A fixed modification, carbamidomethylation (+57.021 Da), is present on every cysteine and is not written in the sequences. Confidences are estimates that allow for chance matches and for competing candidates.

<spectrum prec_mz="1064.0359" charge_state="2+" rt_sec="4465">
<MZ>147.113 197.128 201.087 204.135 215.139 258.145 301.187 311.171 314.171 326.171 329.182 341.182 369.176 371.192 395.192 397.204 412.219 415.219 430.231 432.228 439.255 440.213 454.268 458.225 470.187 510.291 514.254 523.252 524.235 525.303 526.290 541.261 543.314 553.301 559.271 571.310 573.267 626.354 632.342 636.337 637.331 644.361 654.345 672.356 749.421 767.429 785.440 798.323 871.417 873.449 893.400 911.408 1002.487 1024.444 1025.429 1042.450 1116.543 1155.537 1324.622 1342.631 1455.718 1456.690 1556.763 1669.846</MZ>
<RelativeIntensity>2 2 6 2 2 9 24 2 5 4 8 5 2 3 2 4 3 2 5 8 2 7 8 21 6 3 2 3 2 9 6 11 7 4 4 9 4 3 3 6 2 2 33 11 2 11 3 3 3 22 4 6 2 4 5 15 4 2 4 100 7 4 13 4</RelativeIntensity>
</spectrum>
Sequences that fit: {"SGLAEITIPENEPGSSIMPGK": "99%"}
Mods: none | Elemental formula: C91H151N23O33S | Monoisotopic mass: 2126.0565 Da | Precursor error: +0.3 ppm | Explained intensity: 74% | Bonds covered: 14 of 20 | Order not shown by the fragments: S1-L3, P9-E10, P13-S15, S16-I17
Matched peaks:
147.113  y1
204.135  y2
301.187  y3
432.228  y4
632.342  y6
873.449  y9
1002.487  y10
1116.543  y11
1342.631  y13
1455.718  y14
1556.763  y15
1669.846  y16
258.145  b3
329.182  b4
458.225  b5
571.310  b6
672.356  b7
785.440  b8
1324.622  y13-H2O
311.171  b4-H2O
440.213  b5-H2O
553.301  b6-H2O
654.345  b7-H2O
767.429  b8-H2O
430.231  a5
543.314  a6
644.361  a7
197.128  int(IT-H2O)
201.087  int(AE)
215.139  int(IT)
314.171  int(LAE)
371.192  int(GLAE)
415.219  int(AEIT)
470.187  int(PENE)
573.267  int(PGSSIM)

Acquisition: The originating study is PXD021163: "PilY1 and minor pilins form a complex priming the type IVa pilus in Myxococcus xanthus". The sample was prepared from Myxococcus xanthus DK 1622. The sample: strain: DK1622 derivative. Digest: trypsin. The measurements were made on Q Exactive.